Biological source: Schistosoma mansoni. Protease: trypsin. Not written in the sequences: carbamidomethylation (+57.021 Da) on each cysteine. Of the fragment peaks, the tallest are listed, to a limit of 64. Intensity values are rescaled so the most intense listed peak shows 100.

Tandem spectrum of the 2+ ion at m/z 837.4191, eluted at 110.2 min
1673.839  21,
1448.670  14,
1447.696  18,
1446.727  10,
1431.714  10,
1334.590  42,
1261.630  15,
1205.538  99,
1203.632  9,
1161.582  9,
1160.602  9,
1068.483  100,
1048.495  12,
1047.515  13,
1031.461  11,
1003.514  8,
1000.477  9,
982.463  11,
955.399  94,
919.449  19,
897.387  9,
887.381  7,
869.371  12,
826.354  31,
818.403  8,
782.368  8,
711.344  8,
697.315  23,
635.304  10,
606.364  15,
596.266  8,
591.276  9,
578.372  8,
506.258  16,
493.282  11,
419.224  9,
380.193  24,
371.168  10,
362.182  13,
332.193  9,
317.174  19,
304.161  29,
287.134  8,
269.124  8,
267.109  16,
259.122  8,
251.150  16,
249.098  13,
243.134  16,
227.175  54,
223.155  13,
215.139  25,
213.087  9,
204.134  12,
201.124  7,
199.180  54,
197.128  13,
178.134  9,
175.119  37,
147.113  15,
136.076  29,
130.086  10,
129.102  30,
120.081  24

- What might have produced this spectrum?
  LLLEHLEETYEER, confident, 99%

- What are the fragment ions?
  136.076: immonium Y
175.119: y1
199.180: a2
223.155: internal-HL-CO
227.175: b2
249.098: internal-EH-H2O
251.150: internal-HL
267.109: internal-EH
287.134: y2-NH3
304.161: y2
362.182: internal-LEH-H2O
380.193: internal-LEH
596.266: y4
606.364: b5
697.315: y5
826.354: y6
955.399: y7
1068.483: y8
1205.538: y9
1334.590: y10
1673.839: prec
Another precursor seems to contribute: EIETYHNLLEGGQEDFESSGAGK [z=3] - y1 147.113, y2 204.134, b2 243.134, y4 332.193, y5 419.224, y6 506.258, y8 782.368, b8 1000.477